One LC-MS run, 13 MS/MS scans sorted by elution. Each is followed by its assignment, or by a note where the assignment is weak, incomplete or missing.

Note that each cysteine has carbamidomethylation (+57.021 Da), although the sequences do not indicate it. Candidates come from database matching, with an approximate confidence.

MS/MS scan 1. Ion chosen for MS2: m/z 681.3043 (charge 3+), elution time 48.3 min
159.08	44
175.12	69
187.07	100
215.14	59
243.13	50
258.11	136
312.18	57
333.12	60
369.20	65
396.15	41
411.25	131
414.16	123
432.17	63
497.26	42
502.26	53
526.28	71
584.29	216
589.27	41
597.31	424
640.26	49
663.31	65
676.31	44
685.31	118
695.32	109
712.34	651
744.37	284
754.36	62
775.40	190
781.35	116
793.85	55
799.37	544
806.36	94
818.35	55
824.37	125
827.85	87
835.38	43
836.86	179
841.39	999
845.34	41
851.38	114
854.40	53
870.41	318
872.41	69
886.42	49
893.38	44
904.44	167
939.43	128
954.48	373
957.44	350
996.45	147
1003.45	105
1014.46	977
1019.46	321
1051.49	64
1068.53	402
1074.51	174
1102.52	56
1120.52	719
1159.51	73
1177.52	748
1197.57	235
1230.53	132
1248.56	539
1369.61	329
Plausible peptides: {"EQSSQLM[Oxidation]SVDPQCIM[Oxidation]TR": "90%"}
Modifications: oxidation on M7 and oxidation on M15
Error: -0.2 ppm
What each peak is: y1 at 175.12, b2 at 258.11, b4-H2O at 414.16, b4 at 432.17, y11(2+) at 685.31, y6-H2O at 806.36, y6 at 824.37, y11 at 1369.61

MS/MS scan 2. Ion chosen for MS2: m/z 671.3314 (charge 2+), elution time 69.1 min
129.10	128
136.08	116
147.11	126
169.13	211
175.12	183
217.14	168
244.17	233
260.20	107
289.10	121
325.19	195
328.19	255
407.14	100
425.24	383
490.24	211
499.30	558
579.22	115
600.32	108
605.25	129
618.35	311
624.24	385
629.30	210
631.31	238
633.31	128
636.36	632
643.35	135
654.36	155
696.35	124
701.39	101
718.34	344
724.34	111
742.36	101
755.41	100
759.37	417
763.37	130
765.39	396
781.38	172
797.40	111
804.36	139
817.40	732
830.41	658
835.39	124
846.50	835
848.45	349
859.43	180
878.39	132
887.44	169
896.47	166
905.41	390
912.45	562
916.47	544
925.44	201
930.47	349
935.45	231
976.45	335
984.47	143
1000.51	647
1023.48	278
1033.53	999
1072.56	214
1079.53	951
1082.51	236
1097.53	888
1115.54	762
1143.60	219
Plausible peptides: {"LMGQFM[Oxidation]QTEIK": "99%"}
Modifications: oxidation on M6
Error: +1.0 ppm
What each peak is: y1-H2O at 129.10, y1 at 147.11, a2 at 217.14, y2 at 260.20, y5 at 618.35, y6-CH4SO at 701.39, y6 at 765.39, y7-CH4SO at 848.45, y7 at 912.45, y8-NH3 at 1023.48, y9-CH4SO at 1033.53, y9-H2O at 1079.53, y9 at 1097.53

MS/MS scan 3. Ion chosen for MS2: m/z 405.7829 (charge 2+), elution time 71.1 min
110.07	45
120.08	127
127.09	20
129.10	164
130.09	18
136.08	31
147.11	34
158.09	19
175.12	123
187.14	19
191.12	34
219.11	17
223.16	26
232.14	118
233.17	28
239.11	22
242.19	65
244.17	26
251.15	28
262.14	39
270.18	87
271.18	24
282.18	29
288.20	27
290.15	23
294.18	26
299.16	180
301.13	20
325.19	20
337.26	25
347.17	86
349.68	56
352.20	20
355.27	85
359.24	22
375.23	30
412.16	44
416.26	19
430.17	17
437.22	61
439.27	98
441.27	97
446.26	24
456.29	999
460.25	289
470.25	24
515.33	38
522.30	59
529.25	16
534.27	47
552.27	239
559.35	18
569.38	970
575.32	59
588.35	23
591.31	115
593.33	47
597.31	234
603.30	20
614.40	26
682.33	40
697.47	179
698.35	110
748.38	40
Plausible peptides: {"LKLPAIR": "99%"}
Modifications: none
Error: +3.1 ppm
What each peak is: y1-NH3 at 158.09, y1 at 175.12, b2 at 242.19, y2-NH3 at 271.18, internal-LPA at 282.18, y2 at 288.20, b3-H2O at 337.26, b3 at 355.27, y3 at 359.24, y4-NH3 at 439.27, y4 at 456.29, y5 at 569.38, y6 at 697.47

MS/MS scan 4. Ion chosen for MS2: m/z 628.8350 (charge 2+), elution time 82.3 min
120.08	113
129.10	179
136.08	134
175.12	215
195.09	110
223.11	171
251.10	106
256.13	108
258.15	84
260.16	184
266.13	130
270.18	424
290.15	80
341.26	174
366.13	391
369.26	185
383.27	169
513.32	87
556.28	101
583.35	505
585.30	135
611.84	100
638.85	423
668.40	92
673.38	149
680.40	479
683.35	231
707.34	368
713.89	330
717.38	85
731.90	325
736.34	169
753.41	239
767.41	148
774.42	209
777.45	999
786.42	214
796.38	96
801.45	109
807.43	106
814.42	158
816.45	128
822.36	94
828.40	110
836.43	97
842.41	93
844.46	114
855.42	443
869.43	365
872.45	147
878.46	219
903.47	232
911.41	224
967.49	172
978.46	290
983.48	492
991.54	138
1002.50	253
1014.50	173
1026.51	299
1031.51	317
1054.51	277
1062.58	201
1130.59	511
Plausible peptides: {"SYDIPPPPLEK via the M+1 peak": "85%", "anything else": "15%"}
Modifications: none
What each peak is: y1-H2O at 129.10, immonium Y at 136.08, a2 at 223.11, b2 at 251.10, y2-H2O at 258.15, b3 at 366.13, y5 at 583.35, y6 at 680.40, y7 at 777.45

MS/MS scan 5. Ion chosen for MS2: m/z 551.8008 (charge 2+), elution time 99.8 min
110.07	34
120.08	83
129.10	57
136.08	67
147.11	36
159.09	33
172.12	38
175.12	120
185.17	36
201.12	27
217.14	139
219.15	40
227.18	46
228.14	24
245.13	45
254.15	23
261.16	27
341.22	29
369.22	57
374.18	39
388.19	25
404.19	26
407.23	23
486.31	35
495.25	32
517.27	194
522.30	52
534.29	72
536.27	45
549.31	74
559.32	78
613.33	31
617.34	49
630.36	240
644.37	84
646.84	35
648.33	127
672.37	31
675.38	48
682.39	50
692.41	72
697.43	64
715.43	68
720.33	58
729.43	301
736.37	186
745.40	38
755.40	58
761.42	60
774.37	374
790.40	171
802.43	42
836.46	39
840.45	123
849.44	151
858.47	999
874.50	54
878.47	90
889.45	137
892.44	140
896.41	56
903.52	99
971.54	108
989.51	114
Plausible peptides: {"MIEVILNDR": "99%"}
Modifications: none
Error: +1.6 ppm
What each peak is: y1 at 175.12, a2 at 217.14, b2 at 245.13, internal-ILN at 341.22, b3 at 374.18, y3 at 404.19, y4 at 517.27, y5-NH3 at 613.33, y5 at 630.36, y6 at 729.43, y7 at 858.47

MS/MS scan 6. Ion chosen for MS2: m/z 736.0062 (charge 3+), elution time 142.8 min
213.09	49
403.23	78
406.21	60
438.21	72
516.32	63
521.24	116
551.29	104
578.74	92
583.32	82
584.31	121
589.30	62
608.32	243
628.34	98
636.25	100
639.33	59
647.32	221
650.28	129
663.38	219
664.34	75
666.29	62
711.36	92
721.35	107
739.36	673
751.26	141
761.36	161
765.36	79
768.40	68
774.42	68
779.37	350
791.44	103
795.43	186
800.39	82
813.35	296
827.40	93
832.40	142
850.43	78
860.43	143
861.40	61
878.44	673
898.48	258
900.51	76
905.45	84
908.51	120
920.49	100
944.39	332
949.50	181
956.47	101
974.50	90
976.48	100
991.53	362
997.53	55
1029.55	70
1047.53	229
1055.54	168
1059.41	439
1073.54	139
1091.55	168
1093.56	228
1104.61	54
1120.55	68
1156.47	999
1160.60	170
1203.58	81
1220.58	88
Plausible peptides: {"TAHQLGMPLTPDMYEDMQK": "99%"}
Modifications: none
Error: +2.9 ppm
What each peak is: y3 at 406.21, b4 at 438.21, y4 at 521.24, b5 at 551.29, y9(2+) at 578.74, b6 at 608.32, y5 at 650.28, a7 at 711.36, b7-H2O at 721.35, b7 at 739.36, internal-PDMYED at 751.26, y6 at 813.35, y7 at 944.39, b9 at 949.50, y8 at 1059.41, y9 at 1156.47

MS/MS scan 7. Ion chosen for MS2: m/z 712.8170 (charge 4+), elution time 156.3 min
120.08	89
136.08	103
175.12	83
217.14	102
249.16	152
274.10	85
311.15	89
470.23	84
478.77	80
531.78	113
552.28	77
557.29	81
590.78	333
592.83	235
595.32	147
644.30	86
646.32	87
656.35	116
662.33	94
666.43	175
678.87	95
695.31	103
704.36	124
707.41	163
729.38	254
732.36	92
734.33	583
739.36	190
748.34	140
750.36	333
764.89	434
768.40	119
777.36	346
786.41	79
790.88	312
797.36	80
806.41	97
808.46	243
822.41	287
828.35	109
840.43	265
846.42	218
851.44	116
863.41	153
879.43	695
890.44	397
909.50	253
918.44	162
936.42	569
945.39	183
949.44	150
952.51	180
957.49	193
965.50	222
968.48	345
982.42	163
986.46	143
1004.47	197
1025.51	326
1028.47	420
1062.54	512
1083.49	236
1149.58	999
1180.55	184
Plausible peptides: {"VIHDVCRNGECVNDRGSYHCICK": "60%", "anything else": "40%"}
What each peak is: immonium Y at 136.08, b10(2+) at 590.78, b13(2+) at 777.36, b7-NH3 at 863.41, b10 at 1180.55

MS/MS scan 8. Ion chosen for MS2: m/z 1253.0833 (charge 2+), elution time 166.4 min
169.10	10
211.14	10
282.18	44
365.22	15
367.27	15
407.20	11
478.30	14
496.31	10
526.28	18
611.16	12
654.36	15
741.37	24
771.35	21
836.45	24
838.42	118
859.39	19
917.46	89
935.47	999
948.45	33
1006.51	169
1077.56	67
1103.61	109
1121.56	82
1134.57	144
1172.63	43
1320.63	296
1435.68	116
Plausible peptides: {"LPALTTGDDDADGEGAAPPGSAFFGR": "90%"}
Modifications: none
Error: +2.6 ppm
What each peak is: internal-PA at 169.10, b2 at 211.14, b3 at 282.18, b5-H2O at 478.30, b5 at 496.31, y4 at 526.28, y7 at 741.37, y8 at 838.42, y9-H2O at 917.46, y9 at 935.47, y10 at 1006.51, y11 at 1077.56, y12 at 1134.57, y14 at 1320.63, y15 at 1435.68

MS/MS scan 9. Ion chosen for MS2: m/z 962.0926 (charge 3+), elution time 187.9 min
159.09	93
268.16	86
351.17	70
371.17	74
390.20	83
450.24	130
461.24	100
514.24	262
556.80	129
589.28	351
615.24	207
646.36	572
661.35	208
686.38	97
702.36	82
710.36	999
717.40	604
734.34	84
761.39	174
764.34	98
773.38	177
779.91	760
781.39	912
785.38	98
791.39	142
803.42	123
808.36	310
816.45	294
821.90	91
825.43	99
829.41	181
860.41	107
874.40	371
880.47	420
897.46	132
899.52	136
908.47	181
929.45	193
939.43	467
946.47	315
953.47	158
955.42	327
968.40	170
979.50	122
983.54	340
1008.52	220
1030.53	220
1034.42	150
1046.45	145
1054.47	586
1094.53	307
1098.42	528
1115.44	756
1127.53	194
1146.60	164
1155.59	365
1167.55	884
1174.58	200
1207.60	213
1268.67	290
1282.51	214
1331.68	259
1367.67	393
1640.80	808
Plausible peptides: {"QLM[Oxidation]HWNECPSWEDFQVAPVYGM[Oxidation]K": "90%"}
Modifications: oxidation on M3 and oxidation on M22
Error: +3.6 ppm
What each peak is: immonium W at 159.09, y3 at 351.17, b3-H2O at 371.17, y4-CH4SO at 450.24, y4 at 514.24, internal-PSWED at 615.24, y6-CH4SO at 646.36, y6 at 710.36, y7-CH4SO at 717.40, y7 at 781.39, b6-H2O at 808.36, y8 at 880.47, b7 at 955.42, y9 at 1008.52, b8-NH3 at 1098.42, b8 at 1115.44, y10 at 1155.59, b10-NH3 at 1282.51

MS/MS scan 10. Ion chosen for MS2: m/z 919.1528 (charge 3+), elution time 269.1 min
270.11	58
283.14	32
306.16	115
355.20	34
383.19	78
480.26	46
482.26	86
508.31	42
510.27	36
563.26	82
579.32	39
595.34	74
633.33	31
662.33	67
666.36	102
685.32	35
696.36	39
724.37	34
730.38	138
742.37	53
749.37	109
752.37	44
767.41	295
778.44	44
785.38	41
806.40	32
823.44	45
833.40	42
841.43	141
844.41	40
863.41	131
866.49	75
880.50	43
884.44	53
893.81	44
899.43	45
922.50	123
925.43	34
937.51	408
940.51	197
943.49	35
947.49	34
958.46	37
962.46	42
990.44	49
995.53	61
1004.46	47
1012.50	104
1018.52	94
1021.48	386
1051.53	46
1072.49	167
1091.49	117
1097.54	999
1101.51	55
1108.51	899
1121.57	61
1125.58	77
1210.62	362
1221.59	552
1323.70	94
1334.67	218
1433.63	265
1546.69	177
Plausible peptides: {"AQTVGAVDVVPGDIVLLSTGNSVAADMR": "90%"}
Modifications: none
Error: +5.2 ppm
What each peak is: internal-PGD at 270.11, b3-H2O at 283.14, y2 at 306.16, b4-NH3 at 383.19, internal-PGDIV at 482.26, b6-H2O at 510.27, y5 at 563.26, internal-PGDIVL at 595.34, y6 at 662.33, b8-H2O at 724.37, b8 at 742.37, y7 at 749.37, b9-H2O at 823.44, y8 at 863.41, b10-H2O at 922.50, b10 at 940.51, y10-NH3 at 1004.46, y10 at 1021.48, y11-NH3 at 1091.49, y11 at 1108.51, y12 at 1221.59, y13 at 1334.67
Probably co-isolated: ADQELLM[Oxidation]YSHDNIICGITSVAFSR/3 at m/z 919.44, with y4 at 480.26, y5 at 579.32, y6 at 666.36, y7 at 767.41, y8 at 880.50, y9 at 937.51, y10 at 1097.54, y11 at 1210.62, y12 at 1323.70, b13 at 1546.69

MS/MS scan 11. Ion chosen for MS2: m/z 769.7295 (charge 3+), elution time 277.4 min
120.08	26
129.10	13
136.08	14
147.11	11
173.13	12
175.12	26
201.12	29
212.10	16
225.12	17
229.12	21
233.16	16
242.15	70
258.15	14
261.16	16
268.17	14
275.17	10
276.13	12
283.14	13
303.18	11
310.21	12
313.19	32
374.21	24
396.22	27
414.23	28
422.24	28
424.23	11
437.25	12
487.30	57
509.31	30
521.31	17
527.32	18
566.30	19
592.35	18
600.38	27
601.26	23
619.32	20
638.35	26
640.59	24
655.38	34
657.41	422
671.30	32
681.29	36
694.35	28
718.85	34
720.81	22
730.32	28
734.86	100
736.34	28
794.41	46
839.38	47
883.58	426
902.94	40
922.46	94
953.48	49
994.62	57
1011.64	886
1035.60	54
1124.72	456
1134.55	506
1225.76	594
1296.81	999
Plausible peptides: {"LFEFVVNPNLPDQLDEVYR": "90%"}
Modifications: none
Error: +3.6 ppm
What each peak is: immonium F at 120.08, immonium Y at 136.08, y1 at 175.12, a2 at 233.16, b2 at 261.16, y3 at 437.25, y6 at 794.41, y7 at 922.46, y9 at 1134.55

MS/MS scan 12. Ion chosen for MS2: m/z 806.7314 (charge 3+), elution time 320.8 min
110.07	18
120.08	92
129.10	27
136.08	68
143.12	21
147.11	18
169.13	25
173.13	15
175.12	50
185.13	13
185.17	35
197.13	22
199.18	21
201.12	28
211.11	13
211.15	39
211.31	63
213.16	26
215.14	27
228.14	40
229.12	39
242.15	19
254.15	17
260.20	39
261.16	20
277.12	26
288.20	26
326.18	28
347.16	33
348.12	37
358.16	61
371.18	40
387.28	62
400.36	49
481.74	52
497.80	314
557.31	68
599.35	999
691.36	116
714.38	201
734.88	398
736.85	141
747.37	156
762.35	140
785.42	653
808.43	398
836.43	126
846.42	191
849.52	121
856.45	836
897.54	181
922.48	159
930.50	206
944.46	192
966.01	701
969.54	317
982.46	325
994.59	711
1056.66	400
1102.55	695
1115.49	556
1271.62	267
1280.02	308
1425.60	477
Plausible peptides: {"INPLCLDEFAEM[Oxidation]LAADPDLVR": "90%"}
Modifications: oxidation on M12
Error: +4.8 ppm
What each peak is: immonium F at 120.08, y1 at 175.12, b2-NH3 at 211.11, b2 at 228.14, internal-AEM[Oxidation] at 348.12, internal-LDE at 358.16, y3 at 387.28, y5 at 599.35, y6 at 714.38, y7 at 785.42, y8 at 856.45, y9 at 969.54

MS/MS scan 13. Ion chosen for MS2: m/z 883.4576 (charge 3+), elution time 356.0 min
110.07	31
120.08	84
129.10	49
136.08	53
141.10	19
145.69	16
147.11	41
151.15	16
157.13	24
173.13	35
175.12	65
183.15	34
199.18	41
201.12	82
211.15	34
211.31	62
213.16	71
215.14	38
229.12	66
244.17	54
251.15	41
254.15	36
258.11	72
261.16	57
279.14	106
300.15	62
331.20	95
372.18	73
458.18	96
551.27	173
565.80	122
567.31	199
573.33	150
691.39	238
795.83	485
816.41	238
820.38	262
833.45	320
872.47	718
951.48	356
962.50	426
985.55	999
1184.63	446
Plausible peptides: {"GVNALHVAAEMNDLDLLDALLESPK": "90%"}
Modifications: none
Error: -0.7 ppm
What each peak is: immonium H at 110.07, a2 at 129.10, y1 at 147.11, internal-DL-CO at 201.12, internal-DL at 229.12, y2 at 244.17, internal-LH at 251.15, internal-LDA at 300.15, y3 at 331.20, internal-NDLD at 458.18, y5 at 573.33, b7 at 691.39, b9 at 833.45, y8 at 872.47, b10 at 962.50, y9 at 985.55

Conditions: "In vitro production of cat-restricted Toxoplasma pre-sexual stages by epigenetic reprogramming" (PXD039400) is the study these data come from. Species in the dataset: Homo sapiens and Toxoplasma gondii RH. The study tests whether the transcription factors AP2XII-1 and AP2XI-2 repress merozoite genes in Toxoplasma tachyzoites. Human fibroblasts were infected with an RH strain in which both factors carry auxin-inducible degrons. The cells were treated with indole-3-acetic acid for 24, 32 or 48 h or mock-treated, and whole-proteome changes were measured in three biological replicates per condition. Infected human fibroblasts were lysed in cell lysis buffer. Proteins were stacked on a NuPAGE gel and digested in-gel with trypsin. NanoLC-MS/MS used a 200 cm µPAC column, a 360-min gradient and a Q Exactive HF. Recorded for this sample: strain: RH AP2XII-1 mAID / AP2XI-2 mAID; material: infected human foreskin fibroblast cells; genotype: AP2XII-1 and AP2XI-2 conditional double knockdown (auxin-inducible degron); treatment: indole-3-acetic acid (AP2 depletion); time: 48 h; medium: DMEM with 10% fetal bovine serum. Proteins were proteolysed with trypsin. The instrument in this experiment was Q Exactive HF.